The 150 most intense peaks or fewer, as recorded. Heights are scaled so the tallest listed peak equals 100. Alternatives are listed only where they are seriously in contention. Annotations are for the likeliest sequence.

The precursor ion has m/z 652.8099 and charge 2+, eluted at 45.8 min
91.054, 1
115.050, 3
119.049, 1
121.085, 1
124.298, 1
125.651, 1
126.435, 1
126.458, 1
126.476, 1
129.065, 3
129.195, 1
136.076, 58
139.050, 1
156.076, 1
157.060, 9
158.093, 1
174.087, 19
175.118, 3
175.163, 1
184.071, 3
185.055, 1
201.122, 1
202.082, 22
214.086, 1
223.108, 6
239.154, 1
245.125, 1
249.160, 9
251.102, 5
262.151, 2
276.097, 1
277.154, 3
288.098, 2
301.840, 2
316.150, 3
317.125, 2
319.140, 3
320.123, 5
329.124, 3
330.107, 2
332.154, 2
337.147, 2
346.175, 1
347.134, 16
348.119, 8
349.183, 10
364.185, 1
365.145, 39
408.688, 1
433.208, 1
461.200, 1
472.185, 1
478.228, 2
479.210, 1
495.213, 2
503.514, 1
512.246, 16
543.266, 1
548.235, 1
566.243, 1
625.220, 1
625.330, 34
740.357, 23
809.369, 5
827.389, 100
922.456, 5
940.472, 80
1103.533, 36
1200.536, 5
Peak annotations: 175.118 = y1 +R | 262.151 = y2 +S | 349.183 = y3 +S | 512.246 = y4 +Y | 625.330 = y5 +L | 740.357 = y6 +D | 827.389 = y7 +S | 940.472 = y8 +L | 1103.533 = y9 +Y | 202.082 = b2 +NS | 365.145 = b3 +Y | 478.228 = b4 +L | 158.093 = y1-NH3 | 245.125 = y2-NH3 | 332.154 = y3-NH3 | 922.456 = y8-H2O | 543.266 = y9-H2O^2 | 184.071 = b2-H2O | 185.055 = b2-NH3 | 347.134 = b3-H2O | 348.119 = b3-NH3 | 461.200 = b4-NH3 | 548.235 = b5-NH3 | 174.087 = a2 | 337.147 = a3 | 201.122 = LS internal | 223.108 = SY-CO internal | 249.160 = YL-CO internal | 251.102 = SY internal | 277.154 = YL internal | 316.150 = LSD internal | 346.175 = SYL-H2O internal | 364.185 = SYL internal | 479.210 = YLSD internal | 136.076 = Y immonium
ID: NSYLSDLYSSR
Confidence: high
Modified residues: none; Elemental formula: C56H85N15O21; Monoisotopic mass: 1303.6044 Da; Precursor mass error: +0.6 ppm; Matched intensity: 90%; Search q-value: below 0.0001; Organism: Sordaria macrospora; Measured neutral mass: 1303.605 Da

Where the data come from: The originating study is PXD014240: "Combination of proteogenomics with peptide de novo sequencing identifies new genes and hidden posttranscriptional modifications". The sample material stems from Sordaria macrospora. Sample details: strain: R19027 (wild type); genotype: wild type; genome: PRJNA391581; material: mycelium; time: 7 days; medium: BMM liquid medium; method: trypsin digestion, pH 8. The sample was digested using trypsin.